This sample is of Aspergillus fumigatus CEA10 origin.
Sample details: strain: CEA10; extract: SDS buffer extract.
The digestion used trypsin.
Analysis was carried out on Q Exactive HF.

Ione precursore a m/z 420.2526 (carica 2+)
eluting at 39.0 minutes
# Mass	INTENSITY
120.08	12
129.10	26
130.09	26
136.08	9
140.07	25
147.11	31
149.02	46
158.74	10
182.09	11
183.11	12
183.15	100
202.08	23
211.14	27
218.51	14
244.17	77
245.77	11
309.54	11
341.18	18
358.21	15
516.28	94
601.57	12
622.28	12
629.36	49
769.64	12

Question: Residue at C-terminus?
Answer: Lysine [K].

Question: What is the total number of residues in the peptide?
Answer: 8 residues.

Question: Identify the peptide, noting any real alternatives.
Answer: LPISANPK (firm)

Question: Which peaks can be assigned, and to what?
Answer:
ion	m/z
y1-H2O	129.10
y1-NH3	130.09
y1	147.11
a2	183.15
b2	211.14
y2	244.17
y3-NH3	341.18
y3	358.21
y5	516.28
y6	629.36

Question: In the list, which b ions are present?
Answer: b2.

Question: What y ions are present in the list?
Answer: y1, y2, y3, y5 and y6.

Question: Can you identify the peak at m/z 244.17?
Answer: That's y2 at m/z 244.17, in other words the last 2 residues (PK), charge 1+.

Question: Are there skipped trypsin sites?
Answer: None present.